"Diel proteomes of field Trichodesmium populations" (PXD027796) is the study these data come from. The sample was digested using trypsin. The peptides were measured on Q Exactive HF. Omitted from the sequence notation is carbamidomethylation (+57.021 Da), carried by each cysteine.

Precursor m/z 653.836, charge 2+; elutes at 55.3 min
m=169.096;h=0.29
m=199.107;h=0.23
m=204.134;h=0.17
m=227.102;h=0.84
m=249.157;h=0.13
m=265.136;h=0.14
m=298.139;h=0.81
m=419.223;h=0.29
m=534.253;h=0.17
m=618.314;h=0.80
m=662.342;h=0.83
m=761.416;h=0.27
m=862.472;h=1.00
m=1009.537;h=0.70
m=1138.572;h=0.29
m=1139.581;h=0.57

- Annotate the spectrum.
  204.134: y2+ | 419.223: y4+ | 534.253: y5+ | 662.342: y6+ | 761.416: y7+ | 862.472: y8+ | 1009.537: y9+ | 1138.572: y10+ | 618.314: y11++ | 169.096: b2+ | 298.139: b3+ | 199.107: int. PE-CO | 227.102: int. PE

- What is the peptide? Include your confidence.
  APEFTVKDTNGK - confident

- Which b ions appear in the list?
  b2 and b3.

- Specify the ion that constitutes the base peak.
  Ion: y8+. m/z: 862.472. Corresponds to the last 8 residues (TVKDTNGK), charge 1+.

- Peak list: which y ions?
  y2, y4, y5, y6, y7, y8, y9, y10 and y11.

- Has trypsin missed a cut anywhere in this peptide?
  The missed-cleavage count is 1, with no cut after K7.